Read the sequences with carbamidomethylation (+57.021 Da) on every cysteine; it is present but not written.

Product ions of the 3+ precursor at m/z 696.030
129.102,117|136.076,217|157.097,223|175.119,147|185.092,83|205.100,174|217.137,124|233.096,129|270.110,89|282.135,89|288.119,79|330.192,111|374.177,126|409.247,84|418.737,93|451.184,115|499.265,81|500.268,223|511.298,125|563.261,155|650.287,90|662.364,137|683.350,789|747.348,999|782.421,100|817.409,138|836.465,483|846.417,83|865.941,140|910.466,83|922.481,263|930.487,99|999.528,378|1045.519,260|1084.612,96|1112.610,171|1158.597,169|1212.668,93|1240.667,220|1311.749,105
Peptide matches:
- SRPGLPVEYLQVPSPSM[+15.9949]GR (0.98)
Mods: oxidation on M17
Molecular formula: C91H148N26O28S
Calculated monoisotopic mass: 2085.0677 Da
Cleavages seen: 9 of 18
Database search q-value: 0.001
Neutral mass: 2085.068 Da
Specificity: one end was not made by the enzyme
Residues the ladder does not order: S1-L5, P6-E8, P15-G18
Marked peaks:
136.076 immonium Y
157.097 int PS-CO
175.119 y1
185.092 int PS
282.135 y5++
374.177 y7++
418.737 b8++
499.265 y5-CH4SO
500.268 b9++
511.298 b5
563.261 y5
650.287 y6
683.350 y7-CH4SO
747.348 y7
782.421 y8-CH4SO
836.465 b8
846.417 y8
999.528 b9
1084.612 a10
1112.610 b10
1212.668 a11
1240.667 b11

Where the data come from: Sample organism: Mycobacterium tuberculosis H37Rv. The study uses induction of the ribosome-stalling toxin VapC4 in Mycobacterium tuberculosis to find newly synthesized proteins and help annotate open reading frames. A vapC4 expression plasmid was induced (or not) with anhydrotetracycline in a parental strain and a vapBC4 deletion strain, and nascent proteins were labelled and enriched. Cleaved with trypsin. Instrument used: Orbitrap Eclipse.